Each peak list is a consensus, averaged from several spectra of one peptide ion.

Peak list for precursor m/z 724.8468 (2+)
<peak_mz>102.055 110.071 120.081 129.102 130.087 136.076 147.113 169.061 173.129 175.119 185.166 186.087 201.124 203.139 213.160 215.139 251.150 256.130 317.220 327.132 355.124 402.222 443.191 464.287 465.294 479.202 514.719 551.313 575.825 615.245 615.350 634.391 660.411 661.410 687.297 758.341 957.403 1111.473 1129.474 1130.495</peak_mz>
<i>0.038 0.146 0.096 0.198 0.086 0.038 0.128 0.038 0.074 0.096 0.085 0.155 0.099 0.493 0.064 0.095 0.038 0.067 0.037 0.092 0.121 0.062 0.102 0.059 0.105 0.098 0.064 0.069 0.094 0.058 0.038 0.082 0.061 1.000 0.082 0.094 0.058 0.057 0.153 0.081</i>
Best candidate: ANDAAGDGTTTATVLA
Assignment confidence: 90%
Runners-up: none
Modifications: none | Chemical formula: C58H97N17O26 | Calculated mass: 1447.6791 Da | Protein's organism: Escherichia coli
Assigned peaks:
m/z 169.061: b2-NH3+
m/z 186.087: b2+
m/z 203.139: y2+
m/z 355.124: b4-NH3+
m/z 443.191: b5+
m/z 615.245: b7+
m/z 957.403: b11-H2O+
m/z 1129.474: b13-H2O+
m/z 1130.495: b13-NH3+

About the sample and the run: The sample comes from Escherichia coli. Fragmented using HCD.